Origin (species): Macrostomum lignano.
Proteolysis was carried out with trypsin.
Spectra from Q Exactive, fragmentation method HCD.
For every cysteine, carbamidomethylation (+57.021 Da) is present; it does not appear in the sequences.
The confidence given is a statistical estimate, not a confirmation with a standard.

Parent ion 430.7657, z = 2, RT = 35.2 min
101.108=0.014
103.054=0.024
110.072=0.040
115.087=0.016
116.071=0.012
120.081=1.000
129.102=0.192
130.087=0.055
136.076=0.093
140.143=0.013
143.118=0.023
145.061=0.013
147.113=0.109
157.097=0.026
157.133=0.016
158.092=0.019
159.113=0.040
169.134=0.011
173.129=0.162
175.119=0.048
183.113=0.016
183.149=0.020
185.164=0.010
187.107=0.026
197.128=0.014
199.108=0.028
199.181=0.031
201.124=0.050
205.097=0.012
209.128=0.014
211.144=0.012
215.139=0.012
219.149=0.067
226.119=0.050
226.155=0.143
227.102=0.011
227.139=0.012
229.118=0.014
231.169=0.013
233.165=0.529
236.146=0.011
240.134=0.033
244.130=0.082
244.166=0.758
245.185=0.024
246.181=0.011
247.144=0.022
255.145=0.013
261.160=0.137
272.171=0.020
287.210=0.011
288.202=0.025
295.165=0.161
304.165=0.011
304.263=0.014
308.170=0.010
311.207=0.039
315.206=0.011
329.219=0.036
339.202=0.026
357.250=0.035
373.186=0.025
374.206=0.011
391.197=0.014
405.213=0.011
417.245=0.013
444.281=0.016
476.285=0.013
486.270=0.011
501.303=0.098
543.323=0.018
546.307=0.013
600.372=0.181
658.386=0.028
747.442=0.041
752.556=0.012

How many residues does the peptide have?
8 amino acid residues.

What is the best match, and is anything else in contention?
LFVGSLPK, probability 0.99

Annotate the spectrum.
147.113,y1
244.166,y2
357.250,y3
444.281,y4
501.303,y5
600.372,y6
747.442,y7
261.160,b2
129.102,y1-18
130.087,y1-17
226.155,y2-18
227.139,y2-17
486.270,b5-18
233.165,a2
145.061,int GS
157.097,int VG
173.129,int SL-28
183.113,int SL-18
183.149,int LP-28
201.124,int SL
211.144,int LP
219.149,int FV-28
226.119,int VGS-18
244.130,int VGS
247.144,int FV
304.165,int FVG
391.197,int FVGS
101.108,imm(K)
120.081,imm(F)

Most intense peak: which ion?
Assignment for m/z 120.081: imm(F), i.e. the immonium ion of phenylalanine.

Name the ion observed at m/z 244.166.
m/z 244.166 represents y2, namely the last 2 residues (PK), charge 1+.

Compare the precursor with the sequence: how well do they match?
The calculated value is m/z 430.7656, and the resulting error is +0.1 ppm.

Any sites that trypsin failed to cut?
None were missed.